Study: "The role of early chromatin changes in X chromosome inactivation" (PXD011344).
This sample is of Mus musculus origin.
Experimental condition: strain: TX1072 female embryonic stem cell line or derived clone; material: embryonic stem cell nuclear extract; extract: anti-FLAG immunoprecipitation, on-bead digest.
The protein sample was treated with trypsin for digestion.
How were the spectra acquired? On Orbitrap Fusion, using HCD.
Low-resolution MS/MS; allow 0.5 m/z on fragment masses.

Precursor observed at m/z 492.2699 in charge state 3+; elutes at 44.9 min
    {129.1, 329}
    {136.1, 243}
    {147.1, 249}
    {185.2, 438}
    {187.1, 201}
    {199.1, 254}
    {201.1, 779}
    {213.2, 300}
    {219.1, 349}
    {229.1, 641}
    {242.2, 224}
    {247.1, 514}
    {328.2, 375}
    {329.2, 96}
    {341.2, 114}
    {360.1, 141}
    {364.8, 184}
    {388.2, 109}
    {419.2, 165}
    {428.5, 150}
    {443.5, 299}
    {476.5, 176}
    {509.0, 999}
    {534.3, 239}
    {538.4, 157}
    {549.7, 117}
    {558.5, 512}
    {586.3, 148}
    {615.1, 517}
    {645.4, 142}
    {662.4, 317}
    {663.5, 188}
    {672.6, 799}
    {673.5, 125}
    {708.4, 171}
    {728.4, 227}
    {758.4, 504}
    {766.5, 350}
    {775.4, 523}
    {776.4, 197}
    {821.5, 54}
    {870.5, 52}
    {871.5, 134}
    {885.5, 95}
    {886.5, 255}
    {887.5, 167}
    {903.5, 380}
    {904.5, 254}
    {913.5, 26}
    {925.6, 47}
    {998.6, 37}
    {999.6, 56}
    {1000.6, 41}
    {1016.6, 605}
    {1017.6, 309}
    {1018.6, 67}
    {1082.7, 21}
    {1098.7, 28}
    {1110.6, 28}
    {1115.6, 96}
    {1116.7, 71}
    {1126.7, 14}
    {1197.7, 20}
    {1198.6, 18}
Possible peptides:
  MDLVLQLKDNASK, confident, 99%
Modifications: none; Molecular formula: C63H111N17O21S; Calculated mass: 1473.7861 Da; Cleavages seen: 10 of 12; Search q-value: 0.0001; Protein match: Inositol 1,4,5-trisphosphate-gated calcium channel ITPR3 (Itpr3, P70227); Protein's organism: Mus musculus; Residues the ladder does not order: N10-S12
What each peak is:
147.1,y1
419.2,y4
534.3,y5
662.4,y6
775.4,y7
388.2,y7(2+)
903.5,y8
1016.6,y9
509.0,y9(2+)
1115.6,y10
558.5,y10(2+)
615.1,y11(2+)
672.6,y12(2+)
247.1,b2
360.1,b3
129.1,y1-H2O
645.4,y6-NH3
885.5,y8-H2O
886.5,y8-NH3
443.5,y8-H2O(2+)
998.6,y9-H2O
999.6,y9-NH3
1098.7,y10-NH3
229.1,b2-H2O
219.1,a2
776.4,y7 isotope
887.5,y8-NH3 isotope
904.5,y8 isotope
1000.6,y9-NH3 isotope
1017.6,y9 isotope
1116.7,y10 isotope